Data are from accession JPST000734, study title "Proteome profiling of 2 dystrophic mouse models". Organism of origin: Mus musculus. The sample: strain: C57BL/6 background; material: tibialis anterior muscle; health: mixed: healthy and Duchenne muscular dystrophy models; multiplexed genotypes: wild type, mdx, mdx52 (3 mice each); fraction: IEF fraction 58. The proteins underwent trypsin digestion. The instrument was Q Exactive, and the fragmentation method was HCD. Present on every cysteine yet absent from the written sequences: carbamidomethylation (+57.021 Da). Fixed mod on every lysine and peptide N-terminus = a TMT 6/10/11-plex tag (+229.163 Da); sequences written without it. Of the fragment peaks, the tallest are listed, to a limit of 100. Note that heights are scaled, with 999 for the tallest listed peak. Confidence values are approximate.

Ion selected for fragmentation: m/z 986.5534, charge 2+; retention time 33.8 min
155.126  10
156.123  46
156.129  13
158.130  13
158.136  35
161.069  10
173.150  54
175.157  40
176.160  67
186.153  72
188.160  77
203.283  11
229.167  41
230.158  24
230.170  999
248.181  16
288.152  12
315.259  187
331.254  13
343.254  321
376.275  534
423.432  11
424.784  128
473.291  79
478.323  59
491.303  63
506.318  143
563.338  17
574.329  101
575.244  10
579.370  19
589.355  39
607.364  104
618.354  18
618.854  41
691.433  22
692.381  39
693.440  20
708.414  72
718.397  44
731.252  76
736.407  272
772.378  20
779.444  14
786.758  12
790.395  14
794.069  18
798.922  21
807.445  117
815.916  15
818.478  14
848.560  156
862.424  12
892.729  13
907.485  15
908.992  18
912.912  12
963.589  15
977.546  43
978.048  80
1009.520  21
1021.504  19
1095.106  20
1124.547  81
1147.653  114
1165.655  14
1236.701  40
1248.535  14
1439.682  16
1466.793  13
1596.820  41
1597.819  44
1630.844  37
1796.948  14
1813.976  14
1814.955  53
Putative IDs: {"LYTEAW(+15.99)DKDK": 0.90}
PTMs: oxidation on W6
Formula: C82[13C]12H145N16[15N]3O26
Theoretical neutral mass: 1971.0922 Da
Precursor error: +0.0 ppm
Backbone bonds with an ion: 9 of 9
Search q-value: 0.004
Source protein: Nebulin (Neb, A0A571BF58)
Taxon: Mus musculus
Assigned peaks: 230.170 [whole tag], 315.259 [a1], 343.254 [b1], 376.275 [y1], 473.291 [y2-18], 478.323 [a2], 491.303 [y2], 506.318 [b2], 574.329 [y5-18^2+], 579.370 [a3], 589.355 [b3-18], 607.364 [b3], 618.854 [y6^2+], 708.414 [a4], 718.397 [b4-18], 736.407 [b4], 790.395 [internal-W(+15.99)DKD], 798.922 [b9^2+], 807.445 [b5], 848.560 [y3], 963.589 [y4], 977.546 [precursor-18^2+], 978.048 [precursor-17^2+], 1009.520 [b6], 1124.547 [b7], 1147.653 [y5-18], 1165.655 [y5], 1236.701 [y6], 1466.793 [y8], 1596.820 [b9], 1597.819 [b9 13C]